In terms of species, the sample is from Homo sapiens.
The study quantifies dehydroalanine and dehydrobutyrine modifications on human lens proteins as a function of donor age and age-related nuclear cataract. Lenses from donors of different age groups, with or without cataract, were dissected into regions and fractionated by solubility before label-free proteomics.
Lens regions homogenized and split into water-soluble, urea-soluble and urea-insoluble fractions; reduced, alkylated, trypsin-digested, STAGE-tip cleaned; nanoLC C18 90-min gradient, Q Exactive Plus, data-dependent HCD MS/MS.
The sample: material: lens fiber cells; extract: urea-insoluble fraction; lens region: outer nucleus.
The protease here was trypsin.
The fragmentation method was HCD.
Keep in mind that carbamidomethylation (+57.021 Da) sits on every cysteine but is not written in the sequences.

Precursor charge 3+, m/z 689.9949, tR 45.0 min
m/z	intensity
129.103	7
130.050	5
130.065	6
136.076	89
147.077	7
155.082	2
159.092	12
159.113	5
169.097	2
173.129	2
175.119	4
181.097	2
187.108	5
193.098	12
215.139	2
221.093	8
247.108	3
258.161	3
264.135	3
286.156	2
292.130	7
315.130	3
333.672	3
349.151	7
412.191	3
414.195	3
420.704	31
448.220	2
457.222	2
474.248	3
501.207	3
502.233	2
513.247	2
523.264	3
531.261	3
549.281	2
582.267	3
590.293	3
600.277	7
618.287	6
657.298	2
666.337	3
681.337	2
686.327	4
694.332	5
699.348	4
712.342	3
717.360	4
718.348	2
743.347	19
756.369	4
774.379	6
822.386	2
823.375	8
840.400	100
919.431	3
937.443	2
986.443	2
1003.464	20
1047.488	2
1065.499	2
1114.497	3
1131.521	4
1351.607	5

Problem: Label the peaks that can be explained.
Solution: 147.077 is y1 +Q, 523.264 is y4 +RGY, 686.327 is y5 +Y, 743.347 is y6 +G, 840.400 is y7 +P, 420.704 is y7(2+), 1003.464 is y8 +Y, 502.233 is y8(2+), 1131.521 is y9 +Q, 1351.607 is y11 +GY, 187.108 is b2 +VS, 618.287 is b6, 717.360 is b7 +V, 774.379 is b8 +G, 937.443 is b9 +Y, 1065.499 is b10 +Q, 130.050 is y1-17, 292.130 is y2-18, 349.151 is y3-18, 823.375 is y7-17, 412.191 is y7-17(2+), 986.443 is y8-17, 1114.497 is y9-17, 169.097 is b2-18, 414.195 is b5-18, 600.277 is b6-18, 699.348 is b7-18, 756.369 is b8-18, 919.431 is b9-18, 1047.488 is b10-18, 159.113 is a2, 590.293 is a6, 155.082 is internal PG, 193.098 is internal GY-28, 221.093 is internal GY, 258.161 is internal WV-28, 286.156 is internal WV, 448.220 is internal VGYQ, 474.248 is internal PGYR, 694.332 is internal PGYRGY, 136.076 is immonium Y, 159.092 is immonium W

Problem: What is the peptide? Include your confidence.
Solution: VSSGTWVGYQYPGYRGYQ (prob. 99%)

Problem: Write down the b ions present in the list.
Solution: b2, b6, b7, b8, b9 and b10.